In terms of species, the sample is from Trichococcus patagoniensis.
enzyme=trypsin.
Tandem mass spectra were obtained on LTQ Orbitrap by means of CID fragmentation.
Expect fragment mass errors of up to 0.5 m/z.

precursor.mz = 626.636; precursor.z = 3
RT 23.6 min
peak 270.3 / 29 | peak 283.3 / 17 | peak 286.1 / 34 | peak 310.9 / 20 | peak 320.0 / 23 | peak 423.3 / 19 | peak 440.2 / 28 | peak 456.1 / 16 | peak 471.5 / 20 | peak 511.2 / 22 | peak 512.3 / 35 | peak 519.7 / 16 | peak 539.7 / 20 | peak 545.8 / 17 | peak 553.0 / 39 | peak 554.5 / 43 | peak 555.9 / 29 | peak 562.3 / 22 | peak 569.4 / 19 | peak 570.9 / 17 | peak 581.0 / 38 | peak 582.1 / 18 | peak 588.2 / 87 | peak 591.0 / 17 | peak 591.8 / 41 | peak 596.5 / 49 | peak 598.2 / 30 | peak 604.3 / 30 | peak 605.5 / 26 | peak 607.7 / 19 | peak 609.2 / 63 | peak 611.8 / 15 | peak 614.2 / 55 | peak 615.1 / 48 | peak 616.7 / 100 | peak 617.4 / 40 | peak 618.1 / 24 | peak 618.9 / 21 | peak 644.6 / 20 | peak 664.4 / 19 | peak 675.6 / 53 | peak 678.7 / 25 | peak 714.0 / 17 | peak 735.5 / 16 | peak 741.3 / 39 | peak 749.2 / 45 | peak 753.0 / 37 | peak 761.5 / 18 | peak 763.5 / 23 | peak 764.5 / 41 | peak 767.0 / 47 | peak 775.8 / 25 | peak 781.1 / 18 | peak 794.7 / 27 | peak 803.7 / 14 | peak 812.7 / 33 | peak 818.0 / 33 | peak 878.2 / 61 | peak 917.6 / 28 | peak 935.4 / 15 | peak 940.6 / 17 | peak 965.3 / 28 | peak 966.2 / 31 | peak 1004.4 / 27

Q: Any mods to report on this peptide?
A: No, nothing to report.

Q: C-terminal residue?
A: It is arginine (R).

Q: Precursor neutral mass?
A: Result 1876.886 Da; calc: (m/z − 1.00728) × 3.

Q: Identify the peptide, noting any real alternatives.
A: DGAHAVVVEGMESGGHIGR (confidence 0.99)

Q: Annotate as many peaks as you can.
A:
y5 2+ 270.3
y6 +G 596.5
y13 2+ 664.4
y14 2+ +V 714.0
y16 2+ +HA 818.0
y16 3+ 545.8
y17 3+ +A 569.4
b9 2+ 440.2
b10 +G 935.4
b12 2+ +ME 598.2
y15 2+ or b8 749.2